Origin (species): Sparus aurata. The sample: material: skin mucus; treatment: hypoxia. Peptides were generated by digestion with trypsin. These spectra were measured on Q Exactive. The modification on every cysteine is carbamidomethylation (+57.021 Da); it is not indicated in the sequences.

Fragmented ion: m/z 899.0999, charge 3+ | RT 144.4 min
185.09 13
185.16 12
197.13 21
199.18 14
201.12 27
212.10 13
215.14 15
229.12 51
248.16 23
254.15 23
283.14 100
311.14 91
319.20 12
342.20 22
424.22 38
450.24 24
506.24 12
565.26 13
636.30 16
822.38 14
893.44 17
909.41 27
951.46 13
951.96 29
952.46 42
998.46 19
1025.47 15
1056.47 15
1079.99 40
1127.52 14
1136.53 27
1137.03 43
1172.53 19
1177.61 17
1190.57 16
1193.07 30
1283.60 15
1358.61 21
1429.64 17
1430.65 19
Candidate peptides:
* FYLLYVRPEGQDSAFSWADMATK, 0.99
Mods: none; Formula: C125H179N29O36S; Precursor error: -0.4 ppm; Bonds covered: 12 of 22; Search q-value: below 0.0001; From protein: Methionine--tRNA ligase, cytoplasmic (MARS1, A0A671Y775); Protein positions: 621-643; Species: Sparus aurata
Marked peaks: 248.16 -> y2; 283.14 -> a2; 311.14 -> b2; 319.20 -> y3; 424.22 -> b3; 450.24 -> y4; 565.26 -> y5; 636.30 -> y6; 822.38 -> y7; 909.41 -> y8; 998.46 -> y18++; 1056.47 -> y9; 1079.99 -> y19++; 1136.53 -> y20++; 1137.03 -> y20++ iso1; 1193.07 -> y21++